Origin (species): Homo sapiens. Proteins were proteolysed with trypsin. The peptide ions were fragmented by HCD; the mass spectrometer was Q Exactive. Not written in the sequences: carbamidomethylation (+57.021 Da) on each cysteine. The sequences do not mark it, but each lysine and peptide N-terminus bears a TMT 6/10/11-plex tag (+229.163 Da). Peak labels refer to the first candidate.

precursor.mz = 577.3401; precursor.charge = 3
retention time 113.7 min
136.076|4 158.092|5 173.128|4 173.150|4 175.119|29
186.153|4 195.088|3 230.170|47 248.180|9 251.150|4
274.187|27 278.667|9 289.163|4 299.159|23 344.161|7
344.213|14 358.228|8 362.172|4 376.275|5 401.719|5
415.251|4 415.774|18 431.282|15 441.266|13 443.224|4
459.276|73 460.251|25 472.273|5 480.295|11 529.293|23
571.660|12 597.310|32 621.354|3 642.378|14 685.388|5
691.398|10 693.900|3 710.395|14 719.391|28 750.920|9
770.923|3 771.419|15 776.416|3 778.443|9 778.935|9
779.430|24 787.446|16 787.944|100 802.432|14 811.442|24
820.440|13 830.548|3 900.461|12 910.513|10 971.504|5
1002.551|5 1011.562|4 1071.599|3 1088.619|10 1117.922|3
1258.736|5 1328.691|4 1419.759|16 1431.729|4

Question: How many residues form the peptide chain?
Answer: It contains 11 residues.

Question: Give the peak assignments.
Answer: 175.119 (y1 +R), 289.163 (y2 +N), 830.548 (y5 +ALK), 415.774 (y5(2+)), 480.295 (y6(2+) +E), 1088.619 (y7 +E), 1258.736 (y9 +GI), 693.900 (y10(2+) +Q), 344.213 (b1 +N), 472.273 (b2 +Q), 529.293 (b3 +G), 642.378 (b4 +I), 771.419 (b5 +E), 900.461 (b6 +E), 971.504 (b7 +A), 778.443 (b10(2+) +LKN), 158.092 (y1-NH3), 1071.599 (y7-NH3), 621.354 (y9-NH3(2+)), 685.388 (y10-NH3(2+)), 571.660 (prec-NH3(3+)), 230.170 (tag ion)

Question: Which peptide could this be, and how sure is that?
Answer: NQGIEEALKNR [strong, 90%]
Probable co-eluting peptide: AGTPYTVTLHGEVR (3+, m/z 577.32): 274.187 (y2), 358.228 (b2), 459.276 (b3), 460.251 (y4), 597.310 (y5), 710.395 (y6), 719.391 (b5), 811.442 (y7), 820.440 (b6), 910.513 (y8), 1011.562 (y9)